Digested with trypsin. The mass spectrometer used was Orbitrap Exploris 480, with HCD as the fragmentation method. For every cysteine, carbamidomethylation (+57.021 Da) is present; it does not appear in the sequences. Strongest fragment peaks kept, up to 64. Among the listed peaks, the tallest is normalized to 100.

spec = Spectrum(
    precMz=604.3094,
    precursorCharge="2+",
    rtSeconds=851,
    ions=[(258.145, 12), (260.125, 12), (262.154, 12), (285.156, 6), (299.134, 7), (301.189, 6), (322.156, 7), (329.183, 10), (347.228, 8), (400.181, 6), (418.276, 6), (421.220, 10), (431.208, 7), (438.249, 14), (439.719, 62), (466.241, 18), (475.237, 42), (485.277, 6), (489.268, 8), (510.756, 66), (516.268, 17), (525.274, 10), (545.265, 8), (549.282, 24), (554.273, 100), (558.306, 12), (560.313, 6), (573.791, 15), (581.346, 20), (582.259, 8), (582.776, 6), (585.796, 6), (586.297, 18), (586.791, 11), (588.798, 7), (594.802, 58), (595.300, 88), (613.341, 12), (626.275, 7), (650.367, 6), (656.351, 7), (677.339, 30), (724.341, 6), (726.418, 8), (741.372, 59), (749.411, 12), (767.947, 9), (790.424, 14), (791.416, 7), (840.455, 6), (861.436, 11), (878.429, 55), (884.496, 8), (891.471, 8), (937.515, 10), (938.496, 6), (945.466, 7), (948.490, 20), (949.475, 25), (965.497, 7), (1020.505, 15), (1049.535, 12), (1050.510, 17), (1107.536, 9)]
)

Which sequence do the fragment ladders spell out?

In neutral form, the 2+ precursor at m/z 604.3094 has a mass of 1206.604 Da.

The y series goes from the C-terminus, and its starting value is water plus a proton (19.018):
y2 322.156: +303.138 = tentatively M(+15.99) + R, order unknown
y3 421.220: +99.064 = V
y4 549.282: +128.062 = Q
y5 677.339: +128.057 = Q
y6 790.424: +113.085 = L/I
y7 891.471: +101.047 = T
y8 948.490: +57.019 = G
y9 1049.535: +101.045 = T
Last y -> MH+ (whole peptide): 158.08 = tentatively A + S, or G + T, order unknown

Result: [gap 158.08]TGTLQQV[gap 303.138], incomplete where a mass is shown. Each L may be isoleucine.

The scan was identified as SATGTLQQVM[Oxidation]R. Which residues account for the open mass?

The gap of 158.08 is SA, calculated 158.069.
The gap of 303.138 is M[Oxidation]R, calculated 303.137.
Total: 1206.603 Da calculated, 1206.604 Da from the precursor.

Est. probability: 99%
Matched peaks:
260.125 b3+
299.134 b4-H2O+
322.156 y2+
400.181 b5-H2O+
421.220 y3+
466.241 y8-NH3++
516.268 y9-H2O++
525.274 y9++
549.282 y4+
595.300 prec-H2O++
613.341 y5-CH4SO+
677.339 y5+
790.424 y6+
884.496 y8-CH4SO+
891.471 y7+
948.490 y8+
1049.535 y9+